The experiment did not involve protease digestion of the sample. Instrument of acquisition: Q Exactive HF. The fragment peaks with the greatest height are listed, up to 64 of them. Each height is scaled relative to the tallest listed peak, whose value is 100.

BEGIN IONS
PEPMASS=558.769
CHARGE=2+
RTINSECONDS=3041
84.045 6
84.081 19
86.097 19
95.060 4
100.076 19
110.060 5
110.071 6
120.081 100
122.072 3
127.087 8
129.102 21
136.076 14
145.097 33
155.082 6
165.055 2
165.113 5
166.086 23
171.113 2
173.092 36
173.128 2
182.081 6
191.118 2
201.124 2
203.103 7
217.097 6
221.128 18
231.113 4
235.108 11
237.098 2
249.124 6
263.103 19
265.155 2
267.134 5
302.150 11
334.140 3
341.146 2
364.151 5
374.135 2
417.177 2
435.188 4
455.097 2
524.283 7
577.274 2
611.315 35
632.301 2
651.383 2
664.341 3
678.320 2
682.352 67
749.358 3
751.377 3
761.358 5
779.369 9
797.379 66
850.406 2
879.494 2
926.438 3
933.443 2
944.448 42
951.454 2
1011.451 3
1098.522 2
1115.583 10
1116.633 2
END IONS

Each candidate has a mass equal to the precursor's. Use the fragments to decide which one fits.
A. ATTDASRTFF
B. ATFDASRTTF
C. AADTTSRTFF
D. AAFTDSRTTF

B, ATFDASRTTF.

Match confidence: 99%
Ions assigned: 166.086 y(1); 267.134 y(2); 524.283 y(4); 611.315 y(5); 682.352 y(6); 797.379 y(7); 944.448 y(8); 173.092 b(2); 435.188 b(4); 749.358 b(7); 850.406 b(8); 951.454 b(9); 249.124 y(2)-H2O; 664.341 y(6)-H2O; 779.369 y(7)-H2O; 926.438 y(8)-H2O; 155.082 b(2)-H2O; 302.150 b(3)-H2O; 417.177 b(4)-H2O; 933.443 b(9)-H2O; 145.097 a(2); 203.103 internal TT; 235.108 internal FD-CO; 263.103 internal FD; 334.140 internal FDA; 364.151 internal TFD; 120.081 imm F